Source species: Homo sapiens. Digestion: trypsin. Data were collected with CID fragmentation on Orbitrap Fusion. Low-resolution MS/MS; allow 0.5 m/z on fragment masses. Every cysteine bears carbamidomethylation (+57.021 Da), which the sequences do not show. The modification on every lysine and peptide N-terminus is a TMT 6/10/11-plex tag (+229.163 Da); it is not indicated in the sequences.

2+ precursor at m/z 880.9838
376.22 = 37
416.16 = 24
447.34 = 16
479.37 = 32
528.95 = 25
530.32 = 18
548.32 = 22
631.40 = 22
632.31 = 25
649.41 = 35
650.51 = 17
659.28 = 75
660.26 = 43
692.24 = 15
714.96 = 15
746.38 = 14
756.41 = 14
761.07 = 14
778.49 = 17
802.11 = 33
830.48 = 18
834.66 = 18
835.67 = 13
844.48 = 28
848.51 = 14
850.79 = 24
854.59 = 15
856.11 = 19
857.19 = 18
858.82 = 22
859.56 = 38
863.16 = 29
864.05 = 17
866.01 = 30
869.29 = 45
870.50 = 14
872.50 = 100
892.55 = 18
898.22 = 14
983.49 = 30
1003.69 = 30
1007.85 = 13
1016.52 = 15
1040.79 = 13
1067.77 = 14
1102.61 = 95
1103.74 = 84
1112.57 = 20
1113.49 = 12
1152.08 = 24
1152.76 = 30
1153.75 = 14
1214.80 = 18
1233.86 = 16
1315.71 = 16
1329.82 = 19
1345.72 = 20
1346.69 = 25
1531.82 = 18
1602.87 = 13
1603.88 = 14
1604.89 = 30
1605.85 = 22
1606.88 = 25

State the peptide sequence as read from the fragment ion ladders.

Precursor (2+) at m/z 880.9838: neutral mass 1759.953 Da.

We read the y series from the C-terminus, starting from water plus a proton (19.018):
y1 376.22: +357.20 = K(+229.16)
y2 447.34: +71.12 = A
y3 548.32: +100.98 = T
y4 649.41: +101.09 = T
y5 778.49: +129.08 = E
y6 892.55: +114.06 = N
y8 1102.61: +210.06 = a mass that would fit L/I + P
y10 1345.72: +243.11 = a mass that would fit D + Q, or E + N, or G + W, or R + S
Last y ion to MH+: 415.24 = W with the terminal +229.16

We read the b series from the N-terminus, starting from a proton (1.007):
b1 416.16: +415.15 = W with the terminal +229.16
b3 659.28: +243.12 = a mass that would fit D + Q, or E + N, or G + W, or R + S
b4 756.41: +97.13 = P
b5 869.29: +112.88 = L/I
b6 983.49: +114.20 = N
b7 1112.57: +129.08 = E

Sequence with mass gaps: W(243.12 Da)PLNETTAK. Any L could be I.

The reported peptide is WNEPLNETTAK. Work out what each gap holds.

- NE: calculated 243.086, observed 243.12
The whole peptide comes to 1759.951 Da, against 1759.953 measured.

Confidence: near certain, 99%
Fragment ions: y8+ 1102.61; y8+ 13C 1103.74; b3+ 659.28; b5+ 869.29; y1+ 376.22; y4+ 649.41; b6+ 983.49; y4-NH3+ 632.31; b1+ 416.16; y4-H2O+ or a3+ 631.40; y3+ 548.32; b7+ 1112.57; y10+ 1345.72; b2+ or y3-H2O+ 530.32; y6+ 892.55; y4+ 13C 650.51; y5+ 778.49; y2+ 447.34; b4+ 756.41; b7+ 13C 1113.49